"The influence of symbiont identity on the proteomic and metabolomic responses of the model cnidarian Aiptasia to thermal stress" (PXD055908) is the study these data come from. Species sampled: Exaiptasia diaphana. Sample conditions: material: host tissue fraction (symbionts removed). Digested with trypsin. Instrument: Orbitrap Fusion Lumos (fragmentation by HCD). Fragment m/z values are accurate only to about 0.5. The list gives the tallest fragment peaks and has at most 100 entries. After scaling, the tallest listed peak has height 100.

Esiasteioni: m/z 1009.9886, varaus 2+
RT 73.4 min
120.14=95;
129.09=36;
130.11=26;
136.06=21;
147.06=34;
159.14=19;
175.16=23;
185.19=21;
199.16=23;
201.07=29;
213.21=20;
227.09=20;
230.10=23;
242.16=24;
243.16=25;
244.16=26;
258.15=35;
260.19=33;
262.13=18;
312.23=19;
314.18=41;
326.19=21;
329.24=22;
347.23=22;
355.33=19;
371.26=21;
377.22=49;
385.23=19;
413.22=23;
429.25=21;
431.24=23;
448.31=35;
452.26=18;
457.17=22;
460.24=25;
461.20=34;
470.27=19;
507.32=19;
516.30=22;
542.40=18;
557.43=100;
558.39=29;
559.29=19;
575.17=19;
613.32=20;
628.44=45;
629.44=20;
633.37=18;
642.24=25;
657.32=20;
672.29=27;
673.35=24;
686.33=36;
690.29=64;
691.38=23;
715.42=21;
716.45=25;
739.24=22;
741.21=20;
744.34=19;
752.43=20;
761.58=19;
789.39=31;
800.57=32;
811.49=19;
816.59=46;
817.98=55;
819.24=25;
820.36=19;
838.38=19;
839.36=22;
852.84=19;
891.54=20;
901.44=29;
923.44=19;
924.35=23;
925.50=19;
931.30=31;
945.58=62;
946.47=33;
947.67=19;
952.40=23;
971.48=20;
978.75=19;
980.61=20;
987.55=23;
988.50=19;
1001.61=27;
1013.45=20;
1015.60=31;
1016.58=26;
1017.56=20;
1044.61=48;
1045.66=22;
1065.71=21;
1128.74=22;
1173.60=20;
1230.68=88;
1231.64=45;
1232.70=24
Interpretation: C(pyrocam)VAFNDVGEVETSAPLSIK
Estimated confidence: likely, 75%
Other possibilities: something unlisted [unlikely, 25%]
Precursor neutral mass: 2017.963 Da
Peaks accounted for:
ion	m/z
imm. F	120.14
y1-H2O	129.09
y1	147.06
b2	243.16
y2	260.19
b3	314.18
y3-H2O	329.24
y3	347.23
y4	460.24
b4	461.20
y5	557.43
y5 isotope	558.39
b5	575.17
y6	628.44
y6 isotope	629.44
b6-H2O	672.29
b6	690.29
b6 isotope	691.38
y7	715.42
b7	789.39
y8	816.59
y9	945.58
y9 isotope	946.47
y10	1044.61
y10 isotope	1045.66
y11	1173.60
y12	1230.68
y12 isotope	1231.64